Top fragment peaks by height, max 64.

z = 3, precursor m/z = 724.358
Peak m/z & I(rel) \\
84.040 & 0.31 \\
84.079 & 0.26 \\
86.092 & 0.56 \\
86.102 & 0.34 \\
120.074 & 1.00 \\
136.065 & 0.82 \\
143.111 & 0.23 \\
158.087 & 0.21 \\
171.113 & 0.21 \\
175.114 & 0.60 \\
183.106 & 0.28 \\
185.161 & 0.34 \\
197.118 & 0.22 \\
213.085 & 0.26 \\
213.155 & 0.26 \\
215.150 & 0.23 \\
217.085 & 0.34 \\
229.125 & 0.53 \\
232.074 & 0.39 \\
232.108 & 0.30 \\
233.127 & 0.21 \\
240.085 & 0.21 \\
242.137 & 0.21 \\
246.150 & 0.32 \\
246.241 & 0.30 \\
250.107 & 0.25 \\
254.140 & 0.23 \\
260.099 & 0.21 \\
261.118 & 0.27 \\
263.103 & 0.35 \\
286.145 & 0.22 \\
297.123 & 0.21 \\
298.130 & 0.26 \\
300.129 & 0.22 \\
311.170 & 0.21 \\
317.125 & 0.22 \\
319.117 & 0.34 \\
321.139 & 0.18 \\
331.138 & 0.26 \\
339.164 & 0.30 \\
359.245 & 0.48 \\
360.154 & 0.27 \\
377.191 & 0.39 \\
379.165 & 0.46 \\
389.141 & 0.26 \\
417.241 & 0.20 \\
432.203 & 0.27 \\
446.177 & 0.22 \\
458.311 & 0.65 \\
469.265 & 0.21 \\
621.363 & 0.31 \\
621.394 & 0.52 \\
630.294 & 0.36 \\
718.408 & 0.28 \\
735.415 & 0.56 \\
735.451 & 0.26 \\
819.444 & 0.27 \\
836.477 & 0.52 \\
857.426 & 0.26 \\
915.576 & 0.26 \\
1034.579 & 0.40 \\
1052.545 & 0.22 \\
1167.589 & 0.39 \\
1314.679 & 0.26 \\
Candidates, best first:
* GIAC(cam)VEQVFDSETNYVLAR 99%
Formula: C94H147N25O32S
Calculated monoisotopic mass: 2170.0365 Da
Backbone bonds with an ion: 9 of 18
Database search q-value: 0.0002
Measured neutral mass: 2170.052 Da
Order not shown by the fragments: G1-I2, A3-E6, Q7-V8, S11-E12, N14-Y15, L17-R19
Ion assignments:
171.113	b2
359.245	y3
379.165	internal TNY
458.311	y4
630.294	b6
735.415	y6
819.444	y7-NH3
836.477	y7
857.426	b8
1052.545	y9
1167.589	y10

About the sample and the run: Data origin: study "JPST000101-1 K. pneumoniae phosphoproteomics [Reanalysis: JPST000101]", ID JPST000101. The material is from Klebsiella pneumoniae. Phosphoproteomics of bacteria using a phosphopeptide enrichment protocol designed to identify over 1000 phosphopeptides from a single bacterial sample, used to define serine/threonine phosphorylation motifs. Recorded for this sample: extract: phosphopeptide enrichment. Digestion: trypsin. What were the spectra measured on? TripleTOF 5600.